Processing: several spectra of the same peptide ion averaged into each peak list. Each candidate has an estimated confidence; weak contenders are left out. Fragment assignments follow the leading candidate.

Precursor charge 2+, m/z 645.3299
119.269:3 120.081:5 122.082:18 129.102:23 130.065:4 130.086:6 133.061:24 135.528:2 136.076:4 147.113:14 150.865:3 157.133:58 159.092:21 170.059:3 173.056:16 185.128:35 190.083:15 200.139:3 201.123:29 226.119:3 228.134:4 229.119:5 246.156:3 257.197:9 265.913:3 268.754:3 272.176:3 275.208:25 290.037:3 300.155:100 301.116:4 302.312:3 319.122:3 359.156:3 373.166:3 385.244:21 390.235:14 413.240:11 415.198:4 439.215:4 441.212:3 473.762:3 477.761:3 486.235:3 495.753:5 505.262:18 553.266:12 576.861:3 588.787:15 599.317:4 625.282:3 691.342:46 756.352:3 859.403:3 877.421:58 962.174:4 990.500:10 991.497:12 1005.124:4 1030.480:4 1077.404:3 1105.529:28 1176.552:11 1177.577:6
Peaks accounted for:
y1-H2O	129.10
y1-NH3	130.09
y1	147.11
a2	157.13
imm W	159.09
b2	185.13
int. DI-CO	201.12
int. DI	229.12
y2-H2O	257.20
y2	275.21
b3	300.16
int. DDK	359.16
int. WW	373.17
a4	385.24
y3	390.24
b4	413.24
int. DIW	415.20
y6(2+)	439.22
int. ADIW	486.24
y7(2+)	495.75
y4	505.26
y8(2+)	553.27
y9(2+)	588.79
b5	599.32
y5	691.34
y6-H2O	859.40
y6	877.42
y7	990.50
y7+i	991.50
y8	1105.53
Best hit: LADIWWDDKK
Confidence: 0.99
Modified residues: none | Molecular formula: C61H88N14O17 | Monoisotopic mass: 1288.6452 Da | Backbone bonds with an ion: 9 of 9

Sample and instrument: Fragmentation by HCD.